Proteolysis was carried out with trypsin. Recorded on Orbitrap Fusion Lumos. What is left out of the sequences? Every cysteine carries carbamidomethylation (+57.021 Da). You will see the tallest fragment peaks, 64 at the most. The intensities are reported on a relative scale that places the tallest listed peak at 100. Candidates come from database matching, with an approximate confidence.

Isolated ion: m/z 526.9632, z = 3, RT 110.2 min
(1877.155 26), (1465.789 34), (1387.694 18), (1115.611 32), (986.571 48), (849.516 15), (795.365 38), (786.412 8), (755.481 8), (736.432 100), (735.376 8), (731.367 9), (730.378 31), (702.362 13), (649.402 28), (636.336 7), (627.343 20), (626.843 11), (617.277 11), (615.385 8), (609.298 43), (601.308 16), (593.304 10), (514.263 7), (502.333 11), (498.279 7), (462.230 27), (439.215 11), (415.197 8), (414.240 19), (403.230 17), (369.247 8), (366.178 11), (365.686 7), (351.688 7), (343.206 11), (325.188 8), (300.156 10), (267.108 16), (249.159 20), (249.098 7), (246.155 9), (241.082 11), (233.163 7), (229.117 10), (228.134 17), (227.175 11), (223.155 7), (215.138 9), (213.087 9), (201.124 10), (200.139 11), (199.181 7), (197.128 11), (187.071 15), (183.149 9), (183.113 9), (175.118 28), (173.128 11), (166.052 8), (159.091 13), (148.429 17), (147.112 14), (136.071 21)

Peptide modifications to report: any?
None.

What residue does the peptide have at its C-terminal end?
Residue: arginine (R).

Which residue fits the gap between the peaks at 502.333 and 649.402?
The separation is 147.069, consistent with phenylalanine (F) at residue mass 147.068.

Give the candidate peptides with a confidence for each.
1. LNVHEHISFTLLR (0.99)

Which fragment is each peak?
175.118: y1, 200.139: a2, 228.134: b2, 365.686: b6(2+), 366.178: int. VHE, 502.333: y4, 593.304: b5, 626.843: y10(2+), 649.402: y5, 736.432: y6, 849.516: y7, 986.571: y8, 1115.611: y9, 1465.789: y12

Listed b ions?
b2, b5 and b6.

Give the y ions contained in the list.
y1, y4, y5, y6, y7, y8, y9, y10 and y12.

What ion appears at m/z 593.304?
mz=593.304; ion=b5; description=the first 5 residues (LNVHE), charge 1+